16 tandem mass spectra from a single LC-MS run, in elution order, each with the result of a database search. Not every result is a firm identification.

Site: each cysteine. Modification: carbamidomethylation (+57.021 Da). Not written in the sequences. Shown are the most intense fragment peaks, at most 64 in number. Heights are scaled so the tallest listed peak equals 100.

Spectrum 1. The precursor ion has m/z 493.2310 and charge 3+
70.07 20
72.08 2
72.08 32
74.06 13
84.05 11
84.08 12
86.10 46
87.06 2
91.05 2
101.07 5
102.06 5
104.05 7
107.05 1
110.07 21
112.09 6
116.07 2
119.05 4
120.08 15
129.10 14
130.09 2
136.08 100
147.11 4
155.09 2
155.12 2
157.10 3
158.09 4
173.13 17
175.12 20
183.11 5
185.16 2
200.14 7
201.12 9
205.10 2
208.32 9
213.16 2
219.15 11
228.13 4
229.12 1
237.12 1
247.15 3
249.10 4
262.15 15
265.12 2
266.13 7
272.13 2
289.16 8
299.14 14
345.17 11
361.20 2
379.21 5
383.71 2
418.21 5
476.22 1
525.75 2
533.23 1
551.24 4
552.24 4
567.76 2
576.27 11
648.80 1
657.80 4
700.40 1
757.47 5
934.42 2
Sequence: YYTVFDRDENR (0.99)
Bonds covered: 9 of 10 | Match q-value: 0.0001 | Source protein: Cathepsin D (A0ABI7W5T3)
Interpreted peaks:
72.08	imm(V)
74.06	imm(T)
84.05	imm(E-H2O)
87.06	imm(N)
102.06	imm(E)
112.09	imm(R-NH3)
120.08	imm(F)
136.08	imm(Y)
158.09	y1-NH3
173.13	TV-CO internal
175.12	y1
183.11	TV-H2O internal
201.12	TV internal
237.12	YT-CO internal
265.12	YT internal
272.13	y2-NH3
289.16	y2
299.14	a2
345.17	y5 2+
418.21	y3
476.22	y7 2+
525.75	y8 2+
533.23	y4
567.76	y9-NH3 2+
576.27	y9 2+
648.80	y10-H2O 2+
657.80	y10 2+
934.42	y7-NH3

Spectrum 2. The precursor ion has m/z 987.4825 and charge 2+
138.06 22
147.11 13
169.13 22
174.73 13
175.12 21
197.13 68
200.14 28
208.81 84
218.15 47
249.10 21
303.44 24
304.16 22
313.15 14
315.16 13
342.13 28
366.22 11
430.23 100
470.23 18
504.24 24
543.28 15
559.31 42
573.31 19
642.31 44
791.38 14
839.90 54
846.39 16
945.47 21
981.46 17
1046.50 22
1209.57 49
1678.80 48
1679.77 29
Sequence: VPVPEDKYTVQVDAEER (0.99)
Bonds covered: 10 of 16 | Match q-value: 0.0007 | Source protein: ATP synthase subunit d, mitochondrial (ATP5PD, A0ABI8AKQ6)
Interpreted peaks:
169.13	a2
175.12	y1
197.13	b2
304.16	y2
342.13	PED internal
470.23	PEDK internal
504.24	y4
791.38	y13 2+
839.90	y14 2+
846.39	y7
945.47	y8
1046.50	y9
1209.57	y10
1678.80	y14

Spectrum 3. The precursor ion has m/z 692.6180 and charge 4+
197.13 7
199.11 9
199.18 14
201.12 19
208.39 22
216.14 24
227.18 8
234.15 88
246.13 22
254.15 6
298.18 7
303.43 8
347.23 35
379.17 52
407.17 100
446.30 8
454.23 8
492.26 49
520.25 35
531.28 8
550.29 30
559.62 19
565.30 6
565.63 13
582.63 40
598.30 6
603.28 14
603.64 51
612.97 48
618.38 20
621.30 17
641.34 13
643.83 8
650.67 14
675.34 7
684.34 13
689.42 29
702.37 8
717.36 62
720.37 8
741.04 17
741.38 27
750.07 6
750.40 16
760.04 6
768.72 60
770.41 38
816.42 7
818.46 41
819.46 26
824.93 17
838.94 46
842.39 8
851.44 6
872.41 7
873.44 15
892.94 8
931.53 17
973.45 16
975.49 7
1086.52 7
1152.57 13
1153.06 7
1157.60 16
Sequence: [Gln->pyro-Glu]-QGTHITVVSHSRPVGHCLEAATVLSK (0.99)
Bonds covered: 16 of 25 | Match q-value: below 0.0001 | Source protein: Pyruvate dehydrogenase E1 component subunit beta (PDHB, A0ABI7YSZ8)
Interpreted peaks:
197.13	PV internal
201.12	TV internal
216.14	y2-H2O
234.15	y2
254.15	PVG internal
347.23	y3
379.17	a4
407.17	b4
446.30	y4
492.26	a5
520.25	b5
559.62	b16 3+
603.28	b6-H2O
612.97	b17 3+
618.38	y6
621.30	b6
643.83	b12 2+
650.67	b18 3+
684.34	y13-NH3 2+
689.42	y7
702.37	b7-H2O
717.36	b20 3+
720.37	b7
741.04	b21 3+
750.07	y21 3+
750.40	y21 3+ 13C
770.41	b15 2+
818.46	y8
819.46	y15 2+
838.94	b16 2+
975.49	b18 2+
1152.57	b22-H2O 2+
1153.06	b22-NH3 2+

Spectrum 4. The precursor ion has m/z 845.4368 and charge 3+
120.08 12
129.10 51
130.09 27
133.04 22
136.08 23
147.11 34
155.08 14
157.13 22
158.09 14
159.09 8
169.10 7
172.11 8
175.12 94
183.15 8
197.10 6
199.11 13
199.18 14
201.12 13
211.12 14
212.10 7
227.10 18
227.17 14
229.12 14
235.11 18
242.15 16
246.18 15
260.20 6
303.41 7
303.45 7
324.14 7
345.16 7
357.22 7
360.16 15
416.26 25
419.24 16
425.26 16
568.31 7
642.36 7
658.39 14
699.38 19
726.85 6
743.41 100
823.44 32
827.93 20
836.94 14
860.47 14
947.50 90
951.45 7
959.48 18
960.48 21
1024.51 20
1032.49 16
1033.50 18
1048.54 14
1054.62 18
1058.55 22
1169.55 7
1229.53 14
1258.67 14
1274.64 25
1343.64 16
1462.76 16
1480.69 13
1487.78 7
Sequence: ALCAEADRLQQSHPLSAAQIQVK (0.90)
Bonds covered: 7 of 22 | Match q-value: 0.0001 | Source protein: Spectrin alpha, non-erythrocytic 1 (SPTAN1, A0ABI8AFI9)
Interpreted peaks:
129.10	y1-H2O
130.09	y1-NH3
133.04	imm(C(cam))
147.11	y1
157.13	a2
246.18	y2
345.16	b3
357.22	y3-NH3
960.48	b18 2+
1024.51	b19 2+
1054.62	y10
1343.64	b12
1480.69	b13

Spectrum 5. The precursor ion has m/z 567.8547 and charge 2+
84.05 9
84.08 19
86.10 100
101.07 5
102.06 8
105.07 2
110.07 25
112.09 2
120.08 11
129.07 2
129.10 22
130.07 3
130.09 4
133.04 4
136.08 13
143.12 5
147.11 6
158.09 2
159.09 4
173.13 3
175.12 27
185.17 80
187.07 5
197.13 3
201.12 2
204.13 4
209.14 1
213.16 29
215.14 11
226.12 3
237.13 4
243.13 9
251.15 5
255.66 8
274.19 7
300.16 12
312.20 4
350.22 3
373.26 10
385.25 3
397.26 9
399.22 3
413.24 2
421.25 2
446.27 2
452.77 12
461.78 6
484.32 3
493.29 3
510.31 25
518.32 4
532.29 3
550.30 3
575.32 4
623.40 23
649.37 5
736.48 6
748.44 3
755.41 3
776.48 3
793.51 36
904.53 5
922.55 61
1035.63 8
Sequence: VLEGLLHVVR (0.99)
Bonds covered: 9 of 9 | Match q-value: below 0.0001 | Source protein: Ig-like domain-containing protein (ICAM5, A0ABI7Z9L0)
Interpreted peaks:
84.05	imm(E-H2O)
86.10	imm(L/I)
102.06	imm(E)
110.07	imm(H)
112.09	imm(R-NH3)
158.09	y1-NH3
175.12	y1
185.17	a2
187.07	EG internal
209.14	HV-CO internal
213.16	b2
215.14	LE-CO internal
237.13	HV internal
243.13	LE internal
251.15	LH internal
274.19	y2
300.16	LEG internal
312.20	y5 2+
350.22	LHV internal
373.26	y3
397.26	y7 2+
399.22	b4
413.24	LEGL internal
421.25	GLLH internal
452.77	y8-H2O 2+
461.78	y8 2+
493.29	y4-NH3
510.31	y4
518.32	y9 2+
623.40	y5
736.48	y6
776.48	y7-NH3
793.51	y7
922.55	y8
1035.63	y9

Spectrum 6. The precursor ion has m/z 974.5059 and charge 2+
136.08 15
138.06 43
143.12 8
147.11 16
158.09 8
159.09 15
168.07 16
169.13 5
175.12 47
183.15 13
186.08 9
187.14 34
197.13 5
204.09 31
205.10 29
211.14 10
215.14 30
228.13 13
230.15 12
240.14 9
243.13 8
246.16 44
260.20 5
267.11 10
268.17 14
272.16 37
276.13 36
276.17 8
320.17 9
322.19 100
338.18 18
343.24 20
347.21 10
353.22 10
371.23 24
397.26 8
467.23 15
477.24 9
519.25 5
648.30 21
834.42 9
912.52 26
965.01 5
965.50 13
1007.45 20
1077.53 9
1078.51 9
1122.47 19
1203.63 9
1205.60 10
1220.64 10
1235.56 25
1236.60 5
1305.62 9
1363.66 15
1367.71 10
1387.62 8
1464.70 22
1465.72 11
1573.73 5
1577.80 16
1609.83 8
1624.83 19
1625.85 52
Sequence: TIGVITKLDLMDEGTDAR (0.99)
Bonds covered: 12 of 17 | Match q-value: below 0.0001
Interpreted peaks:
158.09	y1-NH3
175.12	y1
187.14	a2
197.13	b2-H2O
215.14	b2
246.16	y2
272.16	b3
343.24	a4
353.22	b4-H2O
371.23	b4
519.25	y5
648.30	y6
965.50	prec-H2O 2+
1007.45	y9
1122.47	y10
1235.56	y11
1363.66	y12
1464.70	y13
1577.80	y14

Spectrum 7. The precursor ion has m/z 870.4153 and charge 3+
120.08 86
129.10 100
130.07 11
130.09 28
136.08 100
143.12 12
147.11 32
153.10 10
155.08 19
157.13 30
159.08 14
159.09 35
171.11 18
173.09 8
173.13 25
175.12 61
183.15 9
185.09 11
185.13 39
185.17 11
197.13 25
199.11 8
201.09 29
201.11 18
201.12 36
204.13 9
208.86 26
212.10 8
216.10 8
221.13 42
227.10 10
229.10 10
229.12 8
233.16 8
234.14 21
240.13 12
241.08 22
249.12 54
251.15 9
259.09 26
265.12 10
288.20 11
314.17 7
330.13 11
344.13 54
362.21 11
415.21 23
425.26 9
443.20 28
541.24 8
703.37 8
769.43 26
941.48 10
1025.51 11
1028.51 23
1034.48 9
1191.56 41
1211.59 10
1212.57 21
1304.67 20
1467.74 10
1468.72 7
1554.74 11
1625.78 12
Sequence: LAEEVPMDVASYLYSGDSHELKR (0.99)
Bonds covered: 12 of 22 | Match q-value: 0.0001 | Source protein: G-protein coupled receptors family 3 profile domain-containing protein (GPR158, A0ABI7YDC2)
Interpreted peaks:
136.08	imm(Y)
157.13	a2
175.12	y1
185.13	b2
314.17	b3
330.13	AEE internal
344.13	PMD internal
769.43	y6
941.48	y8
1025.51	y18-H2O 2+
1028.51	y9
1034.48	y18 2+
1191.56	y10
1304.67	y11
1467.74	y12
1554.74	y13
1625.78	y14

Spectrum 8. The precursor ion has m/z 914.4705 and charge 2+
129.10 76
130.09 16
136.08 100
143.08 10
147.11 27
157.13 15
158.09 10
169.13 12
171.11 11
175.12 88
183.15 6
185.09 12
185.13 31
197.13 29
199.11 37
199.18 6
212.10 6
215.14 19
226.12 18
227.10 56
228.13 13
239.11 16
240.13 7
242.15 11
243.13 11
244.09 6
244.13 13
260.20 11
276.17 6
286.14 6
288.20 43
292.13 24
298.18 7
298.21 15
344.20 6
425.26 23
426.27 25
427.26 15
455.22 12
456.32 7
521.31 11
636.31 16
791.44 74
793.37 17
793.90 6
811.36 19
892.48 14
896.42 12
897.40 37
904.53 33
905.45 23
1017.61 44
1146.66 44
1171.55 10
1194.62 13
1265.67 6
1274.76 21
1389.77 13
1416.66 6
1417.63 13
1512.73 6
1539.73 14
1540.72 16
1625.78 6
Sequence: AGYFDKEIIPVFVSSR (0.90)
Bonds covered: 7 of 15 | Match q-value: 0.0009 | Source protein: Acetyl-CoA acetyltransferase 2 (HMGCLL1, A0ABI7Z4M2)
Interpreted peaks:
136.08	imm(Y)
158.09	y1-NH3
175.12	y1
292.13	b3
344.20	PVF internal
791.44	y7
811.36	b7
904.53	y8
1017.61	y9
1146.66	y10
1389.77	y12

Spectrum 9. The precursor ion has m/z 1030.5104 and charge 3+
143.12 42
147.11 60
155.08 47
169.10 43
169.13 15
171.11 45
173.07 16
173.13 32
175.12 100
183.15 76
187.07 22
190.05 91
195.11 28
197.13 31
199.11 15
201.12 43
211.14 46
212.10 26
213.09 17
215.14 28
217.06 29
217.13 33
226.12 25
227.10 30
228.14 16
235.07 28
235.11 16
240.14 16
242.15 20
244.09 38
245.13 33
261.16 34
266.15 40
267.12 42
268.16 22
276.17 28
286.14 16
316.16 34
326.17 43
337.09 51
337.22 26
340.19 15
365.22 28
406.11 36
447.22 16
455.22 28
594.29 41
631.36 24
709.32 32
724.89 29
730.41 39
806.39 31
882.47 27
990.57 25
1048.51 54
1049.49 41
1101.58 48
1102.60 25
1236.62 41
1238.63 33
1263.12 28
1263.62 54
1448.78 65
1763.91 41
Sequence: [Acetyl]-M[Oxidation]M[Oxidation]SFSGADALLGAPFAPLHGGGSLHYALAR (0.90)
Bonds covered: 8 of 29 | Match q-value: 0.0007 | Source protein: IF rod domain-containing protein (NEFH, A0ABI7ZCU4)
Interpreted peaks:
175.12	y1
190.05	b1
226.12	GAP internal
242.15	LGA internal
244.09	GAD internal
316.16	APF internal
337.09	b2
406.11	b3-H2O
724.89	y14 2+
730.41	y6
882.47	y17 2+
1101.58	y11
1238.63	y12
1448.78	y14
1763.91	y17

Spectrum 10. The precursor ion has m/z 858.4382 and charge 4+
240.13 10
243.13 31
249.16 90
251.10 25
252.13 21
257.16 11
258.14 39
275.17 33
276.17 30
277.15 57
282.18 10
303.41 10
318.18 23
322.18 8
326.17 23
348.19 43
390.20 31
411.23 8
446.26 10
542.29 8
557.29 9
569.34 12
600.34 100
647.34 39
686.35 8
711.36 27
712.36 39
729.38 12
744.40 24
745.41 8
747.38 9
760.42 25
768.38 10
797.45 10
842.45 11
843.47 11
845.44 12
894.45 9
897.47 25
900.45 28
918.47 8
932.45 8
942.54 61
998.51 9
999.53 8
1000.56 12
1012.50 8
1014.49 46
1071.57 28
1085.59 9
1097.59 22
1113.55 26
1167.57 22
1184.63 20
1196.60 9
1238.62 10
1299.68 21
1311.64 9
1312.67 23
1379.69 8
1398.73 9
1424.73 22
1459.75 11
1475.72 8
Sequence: AEPTALGYHGSALGDSTLHQLDALDHLLEETR (0.90)
Bonds covered: 8 of 31 | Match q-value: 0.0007 | Source protein: Golgi associated, gamma adaptin ear containing, ARF binding protein 3 (GGA3, A0ABI8AJS6)
Interpreted peaks:
276.17	y2
647.34	y5
760.42	y6
768.38	y13-NH3 2+
845.44	y14 2+
897.47	y7
1012.50	y8
1311.64	y11
1424.73	y12

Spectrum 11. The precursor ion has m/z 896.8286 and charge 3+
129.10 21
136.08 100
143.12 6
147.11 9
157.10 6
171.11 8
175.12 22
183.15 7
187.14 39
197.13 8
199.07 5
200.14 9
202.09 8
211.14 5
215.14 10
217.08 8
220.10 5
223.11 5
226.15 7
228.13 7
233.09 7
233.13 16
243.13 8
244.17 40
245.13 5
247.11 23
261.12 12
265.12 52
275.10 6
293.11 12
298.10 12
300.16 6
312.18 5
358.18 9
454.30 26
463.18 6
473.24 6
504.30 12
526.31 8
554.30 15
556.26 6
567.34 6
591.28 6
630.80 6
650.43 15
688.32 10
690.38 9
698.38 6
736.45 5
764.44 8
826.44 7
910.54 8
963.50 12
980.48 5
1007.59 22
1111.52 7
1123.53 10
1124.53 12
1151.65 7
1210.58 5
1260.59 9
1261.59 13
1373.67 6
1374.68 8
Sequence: TIPYSDKLFEMVLGSPPYPVPLPK (0.90)
Bonds covered: 8 of 23 | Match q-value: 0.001 | Source protein: MICOS complex subunit MIC60 (IMMT, A0ABI7VZU1)
Interpreted peaks:
129.10	y1-H2O
136.08	imm(Y)
147.11	y1
187.14	a2
197.13	b2-H2O
215.14	b2
226.15	y2-H2O
244.17	y2
358.18	PPY internal
454.30	y4
463.18	PYSD internal
473.24	EMVL internal
504.30	y9 2+
554.30	PPYPV internal
591.28	PYSDK internal
650.43	y6
910.54	y8
1007.59	y9
1151.65	y11

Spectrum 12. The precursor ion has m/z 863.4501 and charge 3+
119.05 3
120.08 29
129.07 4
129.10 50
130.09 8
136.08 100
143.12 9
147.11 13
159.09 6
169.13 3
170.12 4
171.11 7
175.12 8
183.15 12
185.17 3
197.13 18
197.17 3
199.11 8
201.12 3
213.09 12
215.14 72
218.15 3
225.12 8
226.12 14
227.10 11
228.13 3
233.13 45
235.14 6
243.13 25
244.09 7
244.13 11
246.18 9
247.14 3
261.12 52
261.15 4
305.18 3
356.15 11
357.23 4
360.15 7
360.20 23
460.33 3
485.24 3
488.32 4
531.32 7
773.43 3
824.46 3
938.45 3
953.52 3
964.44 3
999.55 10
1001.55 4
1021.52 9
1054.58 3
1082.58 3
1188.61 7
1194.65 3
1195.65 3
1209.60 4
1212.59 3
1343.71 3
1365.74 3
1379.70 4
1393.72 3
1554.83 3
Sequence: KFVIPDFMSFTSHIDELFESAK (0.90)
Bonds covered: 5 of 21 | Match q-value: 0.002 | Source protein: glutaminase (GLS, A0ABI7ZHV7)
Interpreted peaks:
120.08	imm(F)
129.10	y1-H2O
130.09	y1-NH3
147.11	y1
201.12	y2-NH3
218.15	y2
305.18	y3
357.23	b3-H2O
460.33	a4
488.32	b4
938.45	y8
1212.59	b21-H2O 2+

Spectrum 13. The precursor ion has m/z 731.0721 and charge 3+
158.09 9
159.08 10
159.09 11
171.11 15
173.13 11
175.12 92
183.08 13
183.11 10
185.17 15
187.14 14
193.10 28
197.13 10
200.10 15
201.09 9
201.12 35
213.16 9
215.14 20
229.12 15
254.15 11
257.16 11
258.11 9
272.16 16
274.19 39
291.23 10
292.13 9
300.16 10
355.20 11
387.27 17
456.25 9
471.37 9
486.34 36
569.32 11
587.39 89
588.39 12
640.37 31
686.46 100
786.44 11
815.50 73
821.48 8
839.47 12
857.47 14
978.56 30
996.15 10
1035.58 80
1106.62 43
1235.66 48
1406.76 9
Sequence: TGLTTLAQAVEAGYEVTVLVR (0.99)
Bonds covered: 15 of 20 | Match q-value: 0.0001 | Source protein: NAD(P)-binding domain-containing protein (BLVRB, A0ABI8AMI3)
Interpreted peaks:
158.09	y1-NH3
159.08	b2
171.11	GL internal
173.13	VT-CO internal
175.12	y1
183.08	EA-H2O internal
183.11	VT-H2O internal
185.17	VL-CO internal
187.14	LT-CO internal
197.13	LT-H2O internal
200.10	AQ internal
201.09	EA internal
201.12	VT internal
213.16	VL internal
215.14	LT internal
229.12	VE internal
254.15	b3-H2O
257.16	y2-NH3
258.11	EAG internal
272.16	b3
274.19	y2
292.13	AGY internal
300.16	AVE internal
355.20	b4-H2O
387.27	y3
456.25	b5-H2O
486.34	y4
569.32	b6-H2O
587.39	y5
640.37	b7-H2O
686.46	y6
786.44	b8
815.50	y7
839.47	b9-H2O
857.47	b9
978.56	y8
1035.58	y9
1106.62	y10
1235.66	y11

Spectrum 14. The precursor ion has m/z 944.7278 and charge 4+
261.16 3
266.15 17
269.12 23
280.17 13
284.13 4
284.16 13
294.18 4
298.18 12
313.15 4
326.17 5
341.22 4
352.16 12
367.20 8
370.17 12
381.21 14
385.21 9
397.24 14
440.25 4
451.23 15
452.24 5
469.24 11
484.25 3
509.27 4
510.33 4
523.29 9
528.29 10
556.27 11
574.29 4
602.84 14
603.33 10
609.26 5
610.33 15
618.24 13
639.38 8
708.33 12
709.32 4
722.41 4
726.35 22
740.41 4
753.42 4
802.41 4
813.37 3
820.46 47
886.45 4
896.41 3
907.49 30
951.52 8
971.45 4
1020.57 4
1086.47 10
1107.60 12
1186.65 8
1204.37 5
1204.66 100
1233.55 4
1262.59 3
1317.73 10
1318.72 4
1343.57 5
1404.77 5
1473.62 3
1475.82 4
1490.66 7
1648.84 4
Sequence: EQPGNTVSTGQEDFPSVLLETAASLPSLSPLSAASFK (0.99)
Bonds covered: 18 of 36 | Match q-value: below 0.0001 | Source protein: Reticulon (RTN4, A0ABI7VS56)
Interpreted peaks:
266.15	PSV-H2O internal
269.12	PGN internal
280.17	SLP-H2O internal
284.16	PSV internal
294.18	y2
298.18	SLP internal
370.17	PGNT internal
381.21	y3
385.21	SLPS internal
440.25	PLSAA internal
452.24	y4
469.24	PGNTV internal
510.33	PSVLL internal
523.29	y5
556.27	PGNTVS internal
602.84	y12 2+
609.26	b6-H2O
610.33	y6
639.38	PSVLLE internal
708.33	b7-H2O
709.32	b7-NH3
726.35	b7
813.37	b8
820.46	y8
896.41	b9-H2O
907.49	y9
971.45	b10
1020.57	y10
1107.60	y11
1186.65	y12-H2O
1204.66	y12
1317.73	y13
1343.57	b13
1404.77	y14
1473.62	b14-NH3
1475.82	y15
1490.66	b14

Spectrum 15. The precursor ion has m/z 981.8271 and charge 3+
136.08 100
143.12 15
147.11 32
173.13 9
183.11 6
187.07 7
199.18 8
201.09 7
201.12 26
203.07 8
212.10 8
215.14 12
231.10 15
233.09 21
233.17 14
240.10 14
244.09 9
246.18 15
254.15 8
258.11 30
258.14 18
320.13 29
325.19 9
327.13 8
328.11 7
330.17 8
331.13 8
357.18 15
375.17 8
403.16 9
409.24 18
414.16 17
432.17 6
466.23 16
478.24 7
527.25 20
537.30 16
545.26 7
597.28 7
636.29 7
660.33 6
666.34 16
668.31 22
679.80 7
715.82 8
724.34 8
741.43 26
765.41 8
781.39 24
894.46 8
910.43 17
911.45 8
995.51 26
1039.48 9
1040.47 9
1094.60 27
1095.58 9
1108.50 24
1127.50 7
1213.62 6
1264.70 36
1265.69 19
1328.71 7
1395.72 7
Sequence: LSDQTILFQGAGEAALGIAHLIVM[Oxidation]AMEK (0.55)
Interpreted peaks:
147.11	y1
173.13	a2
183.11	b2-H2O
201.12	b2
258.14	y2-H2O
478.24	y4
527.25	b5-H2O
545.26	b5
724.34	y6
1213.62	b12-H2O
1328.71	y12

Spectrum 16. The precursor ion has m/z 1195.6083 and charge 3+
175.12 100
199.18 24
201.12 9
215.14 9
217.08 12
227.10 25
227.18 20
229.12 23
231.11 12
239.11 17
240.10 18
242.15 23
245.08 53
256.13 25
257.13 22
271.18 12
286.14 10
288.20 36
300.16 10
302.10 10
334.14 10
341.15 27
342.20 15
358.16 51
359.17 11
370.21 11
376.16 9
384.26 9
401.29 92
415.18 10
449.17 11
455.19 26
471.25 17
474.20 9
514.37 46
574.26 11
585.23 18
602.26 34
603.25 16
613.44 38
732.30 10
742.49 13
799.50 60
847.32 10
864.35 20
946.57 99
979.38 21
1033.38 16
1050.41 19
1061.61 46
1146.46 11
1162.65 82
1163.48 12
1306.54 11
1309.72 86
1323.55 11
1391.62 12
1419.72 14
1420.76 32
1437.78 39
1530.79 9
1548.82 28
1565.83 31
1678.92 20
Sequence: SSVPENNFFDDALIDELLQQFTDFGEVILIR (0.99)
Bonds covered: 15 of 30 | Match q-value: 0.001 | Source protein: phosphoinositide 5-phosphatase (SYNJ1, A0ABI7XMD3)
Interpreted peaks:
175.12	y1
199.18	LI-CO internal
201.12	ID-CO internal
217.08	TD internal
227.10	PE internal
227.18	LI internal
229.12	ID internal
242.15	LQ internal
245.08	DE internal
256.13	b3-H2O
257.13	QQ internal
271.18	y2-NH3
286.14	GEV internal
288.20	y2
300.16	DAL internal
302.10	DDA internal
334.14	FGE internal
341.15	PEN internal
342.20	LID internal
358.16	IDE internal
370.21	LQQ internal
376.16	NNF internal
384.26	y3-NH3
401.29	y3
415.18	DDAL internal
449.17	FDDA internal
455.19	PENN internal
514.37	y4
602.26	PENNF internal
613.44	y5
742.49	y6
799.50	y7
946.57	y8
1061.61	y9
1162.65	y10
1306.54	b12-NH3
1309.72	y11
1323.55	b12
1420.76	y12-NH3
1437.78	y12
1548.82	y13-NH3
1565.83	y13
1678.92	y14

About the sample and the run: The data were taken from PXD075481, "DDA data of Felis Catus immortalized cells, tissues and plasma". The sample was taken from Felis catus. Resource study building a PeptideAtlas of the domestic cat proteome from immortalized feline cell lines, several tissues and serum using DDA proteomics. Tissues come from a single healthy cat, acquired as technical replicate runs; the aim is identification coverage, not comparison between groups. Recorded for this sample: material: brain tissue; health: healthy. Peptides were generated by digestion with trypsin. Acquired on Q Exactive HF with HCD.